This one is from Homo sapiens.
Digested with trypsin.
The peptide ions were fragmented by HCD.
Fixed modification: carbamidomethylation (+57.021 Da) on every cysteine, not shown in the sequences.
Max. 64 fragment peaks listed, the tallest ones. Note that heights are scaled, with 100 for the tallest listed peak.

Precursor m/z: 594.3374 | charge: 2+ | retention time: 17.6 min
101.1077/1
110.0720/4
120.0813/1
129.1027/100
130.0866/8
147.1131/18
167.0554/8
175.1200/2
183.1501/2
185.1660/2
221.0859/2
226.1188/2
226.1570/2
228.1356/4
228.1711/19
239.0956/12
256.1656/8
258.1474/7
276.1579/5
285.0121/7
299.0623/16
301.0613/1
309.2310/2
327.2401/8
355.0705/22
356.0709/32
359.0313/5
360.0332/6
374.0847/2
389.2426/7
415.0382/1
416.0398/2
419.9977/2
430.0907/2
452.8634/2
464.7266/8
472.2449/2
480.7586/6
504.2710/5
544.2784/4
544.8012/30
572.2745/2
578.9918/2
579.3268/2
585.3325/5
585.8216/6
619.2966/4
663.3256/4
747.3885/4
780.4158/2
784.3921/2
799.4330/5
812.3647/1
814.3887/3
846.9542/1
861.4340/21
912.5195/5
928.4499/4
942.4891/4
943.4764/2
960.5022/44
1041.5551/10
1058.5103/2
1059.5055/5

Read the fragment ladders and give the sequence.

Neutral mass 1186.660 Da (precursor m/z 594.3374, 2+).

y series, read from the C-terminus, starting from water plus a proton (19.018):
y1 147.1131: +128.0953 = K
y2 276.1579: +129.0448 = tentatively E
y3 389.2426: +113.0847 = L/I
y4 504.2710: +115.0284 = D
y5 619.2966: +115.0256 = D
y6 747.3885: +128.0919 = K
y7 861.4340: +114.0455 = N
y8 960.5022: +99.0682 = V
Gap between the last y ion and the whole peptide (MH+): 227.17 = a mass that would fit K + V

Stepping through the b ions from the N-terminus, beginning from a proton (1.007):
b2 228.1711: +227.1638 = a mass that would fit K + V
b3 327.2401: +99.0690 = V
b? 799.4330: +472.1929 = a gap, left open
b? 912.5195: +113.0865 = L/I
b? 1041.5551: +129.0356 = tentatively E
The gap from the last b ion to the whole peptide (MH+, less water) is 128.10, which corresponds to K

The steps fix [227.1638]VNKDDL[129.0356]K, where a mass stands for residues that they leave open. L stands for leucine or isoleucine, which have the same mass.

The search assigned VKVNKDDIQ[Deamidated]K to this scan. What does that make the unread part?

Gap 227.1638 -> VK (227.163)
Gap 129.0356 -> Q[Deamidated] (129.043)
Total: 1186.656 Da calculated, 1186.660 Da from the precursor.

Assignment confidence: firm, 99%
Interpreted peaks: 129.1027 y1-H2O, 960.5022 y8, 544.8012 y9²⁺, 861.4340 y7, 228.1711 b2, 147.1131 y1, 1041.5551 b9, 130.0866 y1-NH3, 327.2401 b3, 389.2426 y3, 258.1474 y2-H2O, 585.8216 precursor-NH3²⁺, 480.7586 y8²⁺, 276.1579 y2, 799.4330 b7, 585.3325 precursor-H2O²⁺, 504.2710 y4, 912.5195 b8, 619.2966 y5, 942.4891 y8-H2O, 747.3885 y6, 943.4764 y8-NH3, 309.2310 b3-H2O, 472.2449 y8-NH3²⁺, 101.1077 imm K